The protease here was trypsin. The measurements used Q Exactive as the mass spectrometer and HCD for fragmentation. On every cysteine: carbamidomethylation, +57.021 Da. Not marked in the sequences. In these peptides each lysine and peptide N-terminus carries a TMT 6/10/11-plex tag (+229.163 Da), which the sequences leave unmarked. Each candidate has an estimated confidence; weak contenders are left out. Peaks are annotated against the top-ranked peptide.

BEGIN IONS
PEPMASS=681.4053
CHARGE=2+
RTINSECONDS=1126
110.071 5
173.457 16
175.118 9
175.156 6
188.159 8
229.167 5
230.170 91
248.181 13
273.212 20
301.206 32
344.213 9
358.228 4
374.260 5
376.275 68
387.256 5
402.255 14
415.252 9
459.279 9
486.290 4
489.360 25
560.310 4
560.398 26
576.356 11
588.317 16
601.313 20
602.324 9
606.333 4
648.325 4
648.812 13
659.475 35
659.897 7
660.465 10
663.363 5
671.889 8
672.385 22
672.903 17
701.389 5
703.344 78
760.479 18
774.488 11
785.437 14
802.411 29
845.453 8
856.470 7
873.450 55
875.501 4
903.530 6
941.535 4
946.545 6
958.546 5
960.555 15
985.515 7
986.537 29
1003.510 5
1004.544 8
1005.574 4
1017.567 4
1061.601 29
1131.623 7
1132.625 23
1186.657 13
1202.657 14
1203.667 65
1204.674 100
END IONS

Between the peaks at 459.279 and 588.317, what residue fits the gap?
The two peaks differ by 129.038; this matches glutamate (E), residue mass 129.043.

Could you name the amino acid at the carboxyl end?
Lysine, i.e. K.

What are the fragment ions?
230.17 tag ion, 273.21 a(1), 301.21 b(1), 374.26 a(2), 376.28 y(1), 402.26 b(2), 459.28 b(3), 489.36 y(2), 560.40 y(3), 588.32 b(4), 659.48 y(4), 672.90 parent-NH3²⁺, 703.34 b(5), 774.49 y(5), 802.41 b(6), 845.45 a(7), 873.45 b(7), 903.53 y(6), 960.56 y(7), 986.54 b(8), 1061.60 y(8)

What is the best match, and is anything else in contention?
ATGEDVAIK (confident, 99%)

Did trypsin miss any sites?
No missed sites.

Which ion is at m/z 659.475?
m/z 659.475 is identified as y(4), representing the last 4 residues (VAIK), charge 1+.